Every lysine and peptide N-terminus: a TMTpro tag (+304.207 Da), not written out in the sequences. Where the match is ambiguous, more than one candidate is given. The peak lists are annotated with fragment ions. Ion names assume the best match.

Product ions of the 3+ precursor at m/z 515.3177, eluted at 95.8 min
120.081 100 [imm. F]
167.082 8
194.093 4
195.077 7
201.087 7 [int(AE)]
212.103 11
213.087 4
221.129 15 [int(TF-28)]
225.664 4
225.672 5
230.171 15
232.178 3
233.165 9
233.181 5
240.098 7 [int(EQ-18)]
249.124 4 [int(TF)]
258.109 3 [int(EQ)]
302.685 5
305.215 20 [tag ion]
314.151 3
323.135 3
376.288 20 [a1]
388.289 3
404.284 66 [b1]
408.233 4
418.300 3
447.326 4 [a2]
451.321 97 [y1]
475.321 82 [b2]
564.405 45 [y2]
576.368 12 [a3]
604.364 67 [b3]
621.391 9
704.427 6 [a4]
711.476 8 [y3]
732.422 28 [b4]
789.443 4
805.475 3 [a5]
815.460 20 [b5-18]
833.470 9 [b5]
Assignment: VAEQTFIK (0.99)
PTMs: only the fixed ones
Formula: C59[13C]14H120N12[15N]4O19
Monoisotopic mass: 1542.9267 Da
Measured neutral mass: 1542.931 Da

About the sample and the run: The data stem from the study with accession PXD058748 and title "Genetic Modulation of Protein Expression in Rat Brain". The sample was prepared from Rattus norvegicus. Experimental condition: material: whole brain. Digestion was done with trypsin. The spectra come from Orbitrap Fusion, and fragmentation was by HCD.